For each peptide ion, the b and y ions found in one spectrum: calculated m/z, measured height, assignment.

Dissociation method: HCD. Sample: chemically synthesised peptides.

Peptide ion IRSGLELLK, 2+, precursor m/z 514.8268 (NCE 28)
<peaks>
147.1128|599 = y1
260.1969|310 = y2
270.1924|20 = b2
328.6899|50 = b6++
373.2809|130 = y3
385.2320|110 = b7++
458.2847|30 = y8++
527.3300|40 = b5
656.3726|669 = b6
759.4611|100 = y7
769.4567|999 = b7
882.5407|809 = b8
</peaks>

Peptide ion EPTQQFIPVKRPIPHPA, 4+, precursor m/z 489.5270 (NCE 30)
<peaks>
187.1077|500 = y2
371.2293|180 = y10+++
408.9240|10 = y11+++
421.2194|30 = y4
456.2089|10 = b4
458.2798|40 = y8++
500.6330|20 = y13+++
507.8140|40 = y9++
556.3404|999 = y10++
577.0018|20 = y15+++
584.2675|80 = b5
612.8824|60 = y11++
686.4166|40 = y12++
731.3359|60 = b6
750.4459|40 = y13++
</peaks>

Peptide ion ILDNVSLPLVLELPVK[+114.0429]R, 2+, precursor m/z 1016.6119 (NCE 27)
<peaks>
175.1190|20 = y1
227.1754|10 = b2
342.2024|20 = b3
417.2568|10 = y2
456.2453|50 = b4
555.3137|110 = b5
613.3780|200 = y4
639.4006|40 = y10++
642.3457|100 = b6
695.9427|10 = y11++
726.4621|90 = y5
755.4298|130 = b7
855.5047|100 = y6
903.5278|20 = y15++
965.5666|20 = b9
968.5887|200 = y7
1064.6350|30 = b10
1067.6571|70 = y8
1180.7412|20 = y9
1277.7939|999 = y10
1306.7617|20 = b12
1390.8781|80 = y11
1477.9100|220 = y12
1576.9785|20 = y13
</peaks>

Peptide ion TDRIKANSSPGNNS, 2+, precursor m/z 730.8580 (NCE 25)
<peaks>
373.1830|47 = b3
486.2671|62 = b4
488.2100|999 = y5
575.2420|125 = y6
614.3621|187 = b5
621.3153|250 = b12++
622.8207|234 = y12++
678.3367|500 = b13++
685.3992|94 = b6
776.3170|62 = y8
799.4421|94 = b7
847.3541|62 = y9
886.4741|47 = b8
973.5061|562 = b9
1241.6233|62 = b12
</peaks>

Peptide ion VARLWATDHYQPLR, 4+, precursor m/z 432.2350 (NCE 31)
<peaks>
164.1106|10 = b3++
171.1128|30 = b2
175.1190|300 = y1
288.2030|30 = y2
313.6923|20 = b5++
327.2139|160 = b3
385.2558|699 = y3
405.2086|20 = b10+++
407.2219|390 = y6++
440.2980|70 = b4
464.7354|60 = y7++
467.2421|50 = y11+++
513.3143|539 = y4
515.2593|180 = y8++
519.2758|170 = y12+++
525.7776|20 = b9++
542.9548|999 = y13+++
550.7778|280 = y9++
626.3773|90 = b5
643.8174|30 = y10++
676.3777|849 = y5
813.4366|160 = y6
913.4890|70 = b8
928.4636|60 = y7
1029.5112|20 = y8
</peaks>